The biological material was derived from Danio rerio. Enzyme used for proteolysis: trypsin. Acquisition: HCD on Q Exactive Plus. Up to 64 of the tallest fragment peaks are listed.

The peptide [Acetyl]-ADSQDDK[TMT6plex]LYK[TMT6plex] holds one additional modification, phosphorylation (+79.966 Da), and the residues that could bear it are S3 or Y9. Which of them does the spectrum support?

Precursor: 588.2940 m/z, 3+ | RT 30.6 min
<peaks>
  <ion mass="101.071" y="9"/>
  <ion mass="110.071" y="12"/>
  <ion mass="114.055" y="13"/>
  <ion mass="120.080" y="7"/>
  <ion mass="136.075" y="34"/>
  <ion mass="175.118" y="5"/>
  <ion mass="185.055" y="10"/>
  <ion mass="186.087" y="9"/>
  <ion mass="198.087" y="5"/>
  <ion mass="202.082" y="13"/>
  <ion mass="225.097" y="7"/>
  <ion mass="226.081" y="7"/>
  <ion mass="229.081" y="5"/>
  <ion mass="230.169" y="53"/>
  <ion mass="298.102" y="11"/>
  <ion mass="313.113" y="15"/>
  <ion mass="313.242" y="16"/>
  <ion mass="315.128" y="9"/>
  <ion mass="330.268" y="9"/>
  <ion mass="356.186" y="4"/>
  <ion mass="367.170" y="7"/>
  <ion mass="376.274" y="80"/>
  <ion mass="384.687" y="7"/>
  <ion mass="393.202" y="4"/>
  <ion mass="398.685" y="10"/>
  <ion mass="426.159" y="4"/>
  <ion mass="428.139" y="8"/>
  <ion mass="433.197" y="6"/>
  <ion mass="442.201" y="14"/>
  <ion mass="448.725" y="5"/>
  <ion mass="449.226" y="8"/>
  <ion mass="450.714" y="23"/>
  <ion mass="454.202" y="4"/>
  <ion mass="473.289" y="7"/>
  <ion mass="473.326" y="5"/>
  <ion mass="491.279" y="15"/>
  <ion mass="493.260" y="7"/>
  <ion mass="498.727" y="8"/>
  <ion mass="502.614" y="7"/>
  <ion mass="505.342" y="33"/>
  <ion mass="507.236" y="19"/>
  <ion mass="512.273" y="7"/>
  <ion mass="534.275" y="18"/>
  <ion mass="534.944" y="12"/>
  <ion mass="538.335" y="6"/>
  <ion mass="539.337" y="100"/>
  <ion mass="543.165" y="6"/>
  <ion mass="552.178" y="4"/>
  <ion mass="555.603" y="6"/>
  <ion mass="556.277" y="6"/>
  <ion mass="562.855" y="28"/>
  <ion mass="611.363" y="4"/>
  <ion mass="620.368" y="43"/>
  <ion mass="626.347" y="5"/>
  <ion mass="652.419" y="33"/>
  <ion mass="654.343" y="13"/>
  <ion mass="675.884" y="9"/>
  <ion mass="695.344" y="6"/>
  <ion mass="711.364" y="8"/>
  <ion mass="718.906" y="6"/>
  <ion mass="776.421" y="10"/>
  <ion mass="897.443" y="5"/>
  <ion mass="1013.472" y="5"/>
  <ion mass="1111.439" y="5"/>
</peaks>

Site assignment: S3 ([Acetyl]-ADS[Phospho]QDDK[TMT6plex]LYK[TMT6plex]). What is seen for y2 at 539.337, y6++ at 620.368 and y3 at 652.419 fits S3 and does not fit Y9.

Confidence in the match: 0.99
Assigned peaks: 101.071 imm. Q; 114.055 b1; 136.075 imm. Y; 229.081 b2; 230.169 whole tag; 298.102 b3-H3PO4; 376.274 y1; 426.159 b4-H3PO4; 473.289 internal-DK[TMT6plex]; 505.342 y4++; 507.236 b7-H3PO4++; 539.337 y2; 562.855 y5++; 611.363 y6-H2O++; 620.368 y6++; 652.419 y3; 675.884 y7-NH3++; 718.906 y8-H3PO4++; 776.421 y9-H3PO4++; 1013.472 b7-H3PO4; 1111.439 b7